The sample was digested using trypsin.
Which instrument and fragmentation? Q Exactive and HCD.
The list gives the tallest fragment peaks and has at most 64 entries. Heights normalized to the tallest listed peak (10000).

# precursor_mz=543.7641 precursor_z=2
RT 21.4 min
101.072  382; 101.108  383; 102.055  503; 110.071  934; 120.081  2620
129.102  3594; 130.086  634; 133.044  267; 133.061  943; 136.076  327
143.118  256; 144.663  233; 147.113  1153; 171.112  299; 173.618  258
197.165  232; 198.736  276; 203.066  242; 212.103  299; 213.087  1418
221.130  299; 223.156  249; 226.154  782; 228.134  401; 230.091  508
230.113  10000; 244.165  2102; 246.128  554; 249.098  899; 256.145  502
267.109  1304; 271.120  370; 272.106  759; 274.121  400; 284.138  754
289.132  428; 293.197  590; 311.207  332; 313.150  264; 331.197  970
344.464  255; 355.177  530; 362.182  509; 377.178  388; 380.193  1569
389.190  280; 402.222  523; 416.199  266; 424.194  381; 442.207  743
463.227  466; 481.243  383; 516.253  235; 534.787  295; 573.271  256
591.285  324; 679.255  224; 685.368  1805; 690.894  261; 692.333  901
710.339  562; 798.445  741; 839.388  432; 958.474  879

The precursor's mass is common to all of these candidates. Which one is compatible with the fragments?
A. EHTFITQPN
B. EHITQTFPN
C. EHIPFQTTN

B fits best.

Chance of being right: 99%
Fragment ions:
y1 133.06
y2 230.11
y3 377.18
b2 267.11
b3 380.19
b4 481.24
b6 710.34
y2-H2O 212.10
y2-NH3 213.09
b2-H2O 249.10
b3-H2O 362.18
b4-H2O 463.23
b5-H2O 591.29
b6-H2O 692.33
a1 102.06
imm Q 101.07
imm H 110.07
imm F 120.08